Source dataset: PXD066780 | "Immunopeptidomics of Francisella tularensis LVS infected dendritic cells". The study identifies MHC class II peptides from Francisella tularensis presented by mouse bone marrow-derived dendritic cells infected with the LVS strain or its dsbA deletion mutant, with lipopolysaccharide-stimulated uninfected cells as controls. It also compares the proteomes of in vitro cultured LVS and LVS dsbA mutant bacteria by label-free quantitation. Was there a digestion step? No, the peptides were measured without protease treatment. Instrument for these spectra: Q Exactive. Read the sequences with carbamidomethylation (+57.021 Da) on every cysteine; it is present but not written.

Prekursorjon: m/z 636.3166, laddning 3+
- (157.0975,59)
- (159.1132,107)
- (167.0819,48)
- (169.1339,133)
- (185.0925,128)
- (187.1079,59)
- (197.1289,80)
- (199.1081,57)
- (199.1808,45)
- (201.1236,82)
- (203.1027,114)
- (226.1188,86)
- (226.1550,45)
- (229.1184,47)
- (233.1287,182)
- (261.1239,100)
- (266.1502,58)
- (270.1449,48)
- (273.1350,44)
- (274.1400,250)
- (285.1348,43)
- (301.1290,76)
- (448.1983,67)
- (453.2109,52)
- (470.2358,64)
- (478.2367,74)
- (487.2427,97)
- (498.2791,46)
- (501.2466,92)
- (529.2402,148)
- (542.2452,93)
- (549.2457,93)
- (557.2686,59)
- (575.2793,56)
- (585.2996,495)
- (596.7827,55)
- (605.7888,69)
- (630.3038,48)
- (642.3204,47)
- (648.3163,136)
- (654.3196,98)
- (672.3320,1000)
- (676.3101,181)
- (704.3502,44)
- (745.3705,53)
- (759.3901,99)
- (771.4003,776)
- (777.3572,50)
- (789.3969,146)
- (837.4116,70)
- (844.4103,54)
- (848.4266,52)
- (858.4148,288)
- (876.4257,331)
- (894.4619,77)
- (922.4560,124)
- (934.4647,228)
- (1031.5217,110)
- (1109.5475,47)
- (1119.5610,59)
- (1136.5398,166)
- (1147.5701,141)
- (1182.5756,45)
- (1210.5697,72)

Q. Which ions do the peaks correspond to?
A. y2 at 203.10, y5 at 585.30, y6 at 672.33, y7 at 771.40, y8 at 934.46, y9 at 1031.52, b2 at 229.12, b4 at 529.24, b5 at 676.31, b6 at 789.40, b7 at 876.43, b8++ at 487.24, b9 at 1136.54, y2-H2O at 185.09, y4-H2O at 470.24, y6-H2O at 654.32, b7-H2O at 858.41, b8-H2O++ at 478.24, b14-NH3++ at 844.41, a2 at 201.12, a4 at 501.25, a5 at 648.32, a7 at 848.43, internal-VS-CO at 159.11, internal-VS at 187.11, internal-PY-CO at 233.13, internal-PY at 261.12, internal-YH-CO at 273.14, internal-HF at 285.13, internal-YH at 301.13, internal-YHF at 448.20

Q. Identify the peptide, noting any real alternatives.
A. VEYHFLSPYVSPRESP
Posterior probability: 0.99

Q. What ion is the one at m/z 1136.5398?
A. m/z: 1136.5398 | Ion: b9 | Description: the first 9 residues (VEYHFLSPY), charge 1+

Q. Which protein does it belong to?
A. Transferrin receptor protein 1 (Tfrc, Q62351, Mus musculus), residues 684 to 699.